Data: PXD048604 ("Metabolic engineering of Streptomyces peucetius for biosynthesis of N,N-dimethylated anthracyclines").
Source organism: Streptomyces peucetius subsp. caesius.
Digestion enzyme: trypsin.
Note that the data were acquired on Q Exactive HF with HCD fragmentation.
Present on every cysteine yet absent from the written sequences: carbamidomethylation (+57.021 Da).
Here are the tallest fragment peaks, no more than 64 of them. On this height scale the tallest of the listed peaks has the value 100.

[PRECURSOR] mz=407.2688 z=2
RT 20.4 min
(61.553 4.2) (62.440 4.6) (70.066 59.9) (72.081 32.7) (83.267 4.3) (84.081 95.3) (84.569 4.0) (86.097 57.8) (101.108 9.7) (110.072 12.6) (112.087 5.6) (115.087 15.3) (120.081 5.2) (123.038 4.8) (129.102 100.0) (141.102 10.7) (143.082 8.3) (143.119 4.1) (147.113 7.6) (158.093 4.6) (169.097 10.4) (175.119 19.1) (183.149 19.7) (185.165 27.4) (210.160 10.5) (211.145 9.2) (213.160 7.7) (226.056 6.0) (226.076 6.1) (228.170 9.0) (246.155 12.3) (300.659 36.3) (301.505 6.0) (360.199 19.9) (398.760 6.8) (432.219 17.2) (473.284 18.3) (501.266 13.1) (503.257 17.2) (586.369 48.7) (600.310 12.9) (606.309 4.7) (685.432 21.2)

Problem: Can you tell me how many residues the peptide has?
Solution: The peptide has 7 residues.

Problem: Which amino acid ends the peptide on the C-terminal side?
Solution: R, arginine.

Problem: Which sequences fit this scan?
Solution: KVLIANR
ID confidence: firm

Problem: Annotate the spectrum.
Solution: imm(K-NH3) = 84.081 | imm(L/I) = 86.097 | y5 = 586.369 | imm(V) = 72.081 | y6 = 685.432 | y3 = 360.199 | y1 = 175.119 | y4 = 473.284 | b2-H2O = 210.160 | a1 = 101.108 | b2-NH3 = 211.145 | b2 = 228.170 | precursor-NH3 2+ = 398.760 | imm(R-NH3) = 112.087 | y1-NH3 = 158.093

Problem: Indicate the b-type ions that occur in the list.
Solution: b2.